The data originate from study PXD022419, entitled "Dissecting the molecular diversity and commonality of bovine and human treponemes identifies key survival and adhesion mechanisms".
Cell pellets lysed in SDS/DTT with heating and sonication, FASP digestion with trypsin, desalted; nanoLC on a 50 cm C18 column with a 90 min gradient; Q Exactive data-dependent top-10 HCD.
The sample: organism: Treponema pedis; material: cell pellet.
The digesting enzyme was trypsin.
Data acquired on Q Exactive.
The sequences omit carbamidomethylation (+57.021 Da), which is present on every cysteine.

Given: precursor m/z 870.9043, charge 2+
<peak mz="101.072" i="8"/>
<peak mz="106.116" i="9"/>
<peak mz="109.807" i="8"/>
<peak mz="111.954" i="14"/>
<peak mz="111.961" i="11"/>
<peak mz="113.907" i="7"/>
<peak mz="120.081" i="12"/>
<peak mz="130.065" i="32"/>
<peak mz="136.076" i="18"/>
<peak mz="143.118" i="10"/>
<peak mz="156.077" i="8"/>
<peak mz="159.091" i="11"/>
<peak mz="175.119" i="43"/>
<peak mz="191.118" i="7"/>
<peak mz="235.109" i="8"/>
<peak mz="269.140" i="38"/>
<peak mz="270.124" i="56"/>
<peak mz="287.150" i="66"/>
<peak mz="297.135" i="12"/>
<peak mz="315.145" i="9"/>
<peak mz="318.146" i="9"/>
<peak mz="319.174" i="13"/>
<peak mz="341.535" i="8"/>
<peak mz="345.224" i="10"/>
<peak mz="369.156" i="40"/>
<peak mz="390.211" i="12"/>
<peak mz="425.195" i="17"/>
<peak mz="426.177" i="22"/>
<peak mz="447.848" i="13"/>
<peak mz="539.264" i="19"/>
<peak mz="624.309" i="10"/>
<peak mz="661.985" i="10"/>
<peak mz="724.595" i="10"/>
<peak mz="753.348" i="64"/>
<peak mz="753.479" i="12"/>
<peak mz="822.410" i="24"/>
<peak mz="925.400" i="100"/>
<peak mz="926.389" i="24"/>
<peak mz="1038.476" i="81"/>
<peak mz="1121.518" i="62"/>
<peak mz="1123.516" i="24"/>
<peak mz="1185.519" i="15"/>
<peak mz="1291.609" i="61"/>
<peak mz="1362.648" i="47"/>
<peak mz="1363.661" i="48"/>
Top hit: QWAGIM[Oxidation]IGDEAYAGSR [99%]
Precursor error: +0.2 ppm | Matched intensity: 56% | Bonds covered: 9 of 15
Fragment assignments:
| m/z | ion |
|---|---|
| 175.119 | y1 +R |
| 319.174 | y3 +GS |
| 390.211 | y4 +A |
| 624.309 | y6 +AY |
| 753.348 | y7 +E |
| 925.400 | y9 +GD |
| 1038.476 | y10 +I |
| 1185.519 | y11 +M[Oxidation] |
| 315.145 | b2 +QW |
| 1121.518 | y11-64 |
| 297.135 | b2-18 |
| 369.156 | b3-17 |
| 425.195 | b4-18 |
| 426.177 | b4-17 |
| 539.264 | b5-17 |
| 101.072 | a1 |
| 287.150 | a2 |
| 235.109 | int. AY |
| 318.146 | int. GIM[Oxidation] |
| 136.076 | imm(Y) |
| 159.091 | imm(W) |